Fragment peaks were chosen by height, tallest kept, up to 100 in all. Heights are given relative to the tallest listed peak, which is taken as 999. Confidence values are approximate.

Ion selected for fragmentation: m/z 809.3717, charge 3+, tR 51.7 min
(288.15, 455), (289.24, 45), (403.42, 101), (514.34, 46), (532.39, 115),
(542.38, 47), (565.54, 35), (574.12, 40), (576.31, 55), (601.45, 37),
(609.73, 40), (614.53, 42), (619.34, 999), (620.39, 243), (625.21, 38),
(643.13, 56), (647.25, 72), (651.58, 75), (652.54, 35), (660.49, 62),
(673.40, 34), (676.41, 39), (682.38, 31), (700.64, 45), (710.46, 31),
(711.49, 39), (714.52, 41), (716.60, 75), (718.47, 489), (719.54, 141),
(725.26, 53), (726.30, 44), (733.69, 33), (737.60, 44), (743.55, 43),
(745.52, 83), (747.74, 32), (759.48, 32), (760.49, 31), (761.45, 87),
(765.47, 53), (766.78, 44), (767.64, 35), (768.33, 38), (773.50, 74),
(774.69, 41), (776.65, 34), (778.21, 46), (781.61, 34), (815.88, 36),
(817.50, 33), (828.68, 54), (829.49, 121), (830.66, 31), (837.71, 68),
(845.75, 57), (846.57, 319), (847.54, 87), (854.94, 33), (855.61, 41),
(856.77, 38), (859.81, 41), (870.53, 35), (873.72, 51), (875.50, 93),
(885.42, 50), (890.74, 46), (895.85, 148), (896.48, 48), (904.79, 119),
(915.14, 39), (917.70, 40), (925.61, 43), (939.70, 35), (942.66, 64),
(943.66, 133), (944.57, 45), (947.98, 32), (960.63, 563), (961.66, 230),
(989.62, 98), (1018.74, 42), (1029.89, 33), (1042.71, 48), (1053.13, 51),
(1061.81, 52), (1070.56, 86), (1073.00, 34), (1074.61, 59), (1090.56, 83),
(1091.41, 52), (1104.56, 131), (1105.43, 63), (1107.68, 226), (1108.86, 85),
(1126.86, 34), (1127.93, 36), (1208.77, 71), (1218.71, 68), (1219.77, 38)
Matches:
1. GDFAK[Carbamidomethyl]ANNNDNTFNQVSEDLR (70%)
2. [Carbamidomethyl]-GDFAKANNNDNTFNQVSEDLR (15%)
3. GD[Carbamidomethyl]FAKANNNDNTFNQVSEDLR (5%)
These differ only in where the modification sits.
Observed mass: 2425.093 Da
Assigned peaks (first sequence):
ion	m/z
y2	288.15
y3	403.42
y4-H2O	514.34
y4	532.39
b5	576.31
y5	619.34
y5 isotope	620.39
y6	718.47
b7	761.45
y7-NH3	829.49
y7-NH3 isotope	830.66
y7	846.57
b15²⁺	854.94
b8	875.50
b16²⁺	904.79
b17²⁺	947.98
y8	960.63
y8 isotope	961.66
b9	989.62
y9-NH3	1090.56
y9-NH3 isotope	1091.41
b10	1104.56
b10 isotope	1105.43
y9	1107.68
y9 isotope	1108.86
y10	1208.77
b11	1218.71
b11 isotope	1219.77

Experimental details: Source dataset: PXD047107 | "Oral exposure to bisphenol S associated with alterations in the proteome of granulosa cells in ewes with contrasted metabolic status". The sample material stems from Ovis aries. Experimental condition: strain: Ile-de-France; material: granulosa cells from preovulatory follicles; fraction: gel band 3. The proteins had been digested by trypsin. These spectra were measured on LTQ Orbitrap Velos. The fragment scans are low resolution (about ±0.5 m/z).